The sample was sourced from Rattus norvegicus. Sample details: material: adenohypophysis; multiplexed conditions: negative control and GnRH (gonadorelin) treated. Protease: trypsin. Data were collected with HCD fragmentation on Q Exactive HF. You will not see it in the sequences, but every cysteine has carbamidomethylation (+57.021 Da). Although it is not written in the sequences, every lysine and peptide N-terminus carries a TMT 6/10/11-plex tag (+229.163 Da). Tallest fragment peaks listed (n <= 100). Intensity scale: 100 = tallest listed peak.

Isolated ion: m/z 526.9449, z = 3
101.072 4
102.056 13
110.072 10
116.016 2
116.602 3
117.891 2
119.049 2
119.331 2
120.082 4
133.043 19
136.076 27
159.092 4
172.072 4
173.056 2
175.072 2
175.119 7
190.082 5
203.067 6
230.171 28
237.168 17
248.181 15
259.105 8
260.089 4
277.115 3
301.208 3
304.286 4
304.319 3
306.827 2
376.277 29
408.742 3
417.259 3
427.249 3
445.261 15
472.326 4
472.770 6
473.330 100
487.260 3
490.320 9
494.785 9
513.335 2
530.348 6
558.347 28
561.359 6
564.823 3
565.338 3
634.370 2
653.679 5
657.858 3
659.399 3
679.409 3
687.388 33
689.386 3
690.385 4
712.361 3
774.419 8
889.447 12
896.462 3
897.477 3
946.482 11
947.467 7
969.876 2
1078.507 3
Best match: AGSLESDGCPK
Confidence: 99%
Formula: C60[13C]8H113N15[15N]2O23S; Mass error: +0.2 ppm; Backbone bonds with an ion: 8 of 10; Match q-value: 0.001; Protein: Methyl-CpG-binding protein 2 (Mecp2, Q00566); Species: Rattus norvegicus; Measured neutral mass: 1577.813 Da; Order taken from the database: G2-S3, G8-C9
Peak annotations:
y2 473.330
b5 687.388
y1 376.277
tag ion 230.171
b4 558.347
immonium C(cam) 133.043
y2 2+ 237.168
b3 445.261
immonium E 102.056
b7 889.447
b6 774.419
a4 530.348
int(SD) 203.067
y4 690.385
int(SDG) 260.089
b1 301.208
b3-H2O 427.249
a5 659.399
int(DG) 173.056
int(SD-CO) 175.072